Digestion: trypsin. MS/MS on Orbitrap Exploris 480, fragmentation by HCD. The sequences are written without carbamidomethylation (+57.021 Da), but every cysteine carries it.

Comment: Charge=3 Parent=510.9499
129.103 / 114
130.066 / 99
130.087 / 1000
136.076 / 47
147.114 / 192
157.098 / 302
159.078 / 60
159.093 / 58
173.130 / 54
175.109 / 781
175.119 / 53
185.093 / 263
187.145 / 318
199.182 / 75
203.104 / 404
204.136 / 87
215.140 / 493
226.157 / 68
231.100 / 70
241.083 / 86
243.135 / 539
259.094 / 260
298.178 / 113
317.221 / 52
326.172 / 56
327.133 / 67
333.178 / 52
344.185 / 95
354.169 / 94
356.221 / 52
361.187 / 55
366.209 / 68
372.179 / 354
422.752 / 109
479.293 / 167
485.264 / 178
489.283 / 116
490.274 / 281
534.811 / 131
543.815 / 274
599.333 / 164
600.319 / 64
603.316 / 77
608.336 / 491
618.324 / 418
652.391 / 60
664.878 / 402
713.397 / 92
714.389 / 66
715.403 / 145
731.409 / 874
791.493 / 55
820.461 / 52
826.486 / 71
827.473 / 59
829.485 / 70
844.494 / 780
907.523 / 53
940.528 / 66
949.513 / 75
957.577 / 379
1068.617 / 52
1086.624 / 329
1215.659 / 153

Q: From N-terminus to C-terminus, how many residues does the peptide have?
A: The peptide has 13 residues.

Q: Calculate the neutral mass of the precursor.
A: First m/z − 1.00728, then × 3: 1529.828 Da.

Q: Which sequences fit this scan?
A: TTLEELLIERGEK, firm

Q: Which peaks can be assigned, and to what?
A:
| m/z | ion |
|---|---|
| 147.114 | y1 |
| 333.178 | y3 |
| 489.283 | y4 |
| 618.324 | y5 |
| 731.409 | y6 |
| 366.209 | y6++ |
| 844.494 | y7 |
| 422.752 | y7++ |
| 957.577 | y8 |
| 479.293 | y8++ |
| 1086.624 | y9 |
| 543.815 | y9++ |
| 1215.659 | y10 |
| 608.336 | y10++ |
| 664.878 | y11++ |
| 715.403 | y12++ |
| 203.104 | b2 |
| 129.103 | y1-H2O |
| 130.087 | y1-NH3 |
| 600.319 | y5-H2O |
| 713.397 | y6-H2O |
| 714.389 | y6-NH3 |
| 826.486 | y7-H2O |
| 827.473 | y7-NH3 |
| 1068.617 | y9-H2O |
| 534.811 | y9-H2O++ |
| 599.333 | y10-H2O++ |
| 185.093 | b2-H2O |
| 298.178 | b3-H2O |
| 175.109 | a2 |
| 187.145 | int TL-CO |
| 215.140 | int TL |
| 231.100 | int EE-CO |
| 241.083 | int EE-H2O |
| 243.135 | int LE |
| 259.094 | int EE |
| 326.172 | int TLE-H2O |
| 344.185 | int TLE |
| 354.169 | int LEE-H2O |
| 356.221 | int ELL |
| 372.179 | int LEE |
| 485.264 | int LEEL |

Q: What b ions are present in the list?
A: b2.

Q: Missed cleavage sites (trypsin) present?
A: Yes; the enzyme missed 1, after R10.